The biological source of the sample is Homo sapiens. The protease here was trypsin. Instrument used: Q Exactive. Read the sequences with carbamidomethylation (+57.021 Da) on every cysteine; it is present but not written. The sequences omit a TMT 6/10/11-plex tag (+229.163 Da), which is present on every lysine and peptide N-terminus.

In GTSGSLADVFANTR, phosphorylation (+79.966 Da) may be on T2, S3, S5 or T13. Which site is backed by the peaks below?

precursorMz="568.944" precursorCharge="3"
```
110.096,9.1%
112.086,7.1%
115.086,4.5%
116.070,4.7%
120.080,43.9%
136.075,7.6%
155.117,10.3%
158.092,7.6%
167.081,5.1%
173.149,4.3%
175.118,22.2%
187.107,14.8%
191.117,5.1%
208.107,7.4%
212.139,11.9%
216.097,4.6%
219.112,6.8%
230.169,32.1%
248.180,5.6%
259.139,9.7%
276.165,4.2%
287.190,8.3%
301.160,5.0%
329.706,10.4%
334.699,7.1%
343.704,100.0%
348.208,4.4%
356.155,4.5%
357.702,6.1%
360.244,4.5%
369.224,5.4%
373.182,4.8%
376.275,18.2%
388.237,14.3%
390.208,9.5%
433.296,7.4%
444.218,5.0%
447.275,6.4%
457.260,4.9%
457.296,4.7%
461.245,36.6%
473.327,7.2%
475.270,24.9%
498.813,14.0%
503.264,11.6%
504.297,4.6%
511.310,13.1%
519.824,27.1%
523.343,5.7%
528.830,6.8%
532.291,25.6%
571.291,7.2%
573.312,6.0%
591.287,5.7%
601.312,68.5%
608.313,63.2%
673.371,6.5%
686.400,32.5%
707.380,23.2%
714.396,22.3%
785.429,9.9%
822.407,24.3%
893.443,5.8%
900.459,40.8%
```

Site: S5. Peptide: GTSGS(ph)LADVFANTR. Judged by b(3) at 475.270 and b(4) at 532.291, the fit is to S5 and not to S3. Agreement with b(2) at 388.237, b(3) at 475.270 and b(4) at 532.291 is found for S5 but not for T2. Modification at S5 explains y(4) at 461.245, y(5) at 608.313 and y(7) at 822.407; modification at T13 does not.

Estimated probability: 99%
Identified fragments: y(1) (175.12) | y(2) (276.17) | y(3) (390.21) | y(4) (461.25) | y(5) (608.31) | y(6) (707.38) | y(7) (822.41) | y(8) (893.44) | b(1) (287.19) | b(2) (388.24) | b(3) (475.27) | b(4) (532.29) | y(1)-NH3 (158.09) | y(2)-NH3 (259.14) | y(3)-NH3 (373.18) | y(4)-NH3 (444.22) | y(5)-NH3 (591.29) | b(3)-H2O (457.26) | b(5)-H3PO4 (601.31) | b(6)-H3PO4 (714.40) | b(7)-H3PO4 (785.43) | b(8)-H3PO4 (900.46) | a(2) (360.24) | a(3) (447.28) | a(4) (504.30) | internal FA-CO (191.12) | internal NT (216.10) | internal FA (219.11) | R-NH3 immonium (112.09) | F immonium (120.08) | cleaved tag (230.17)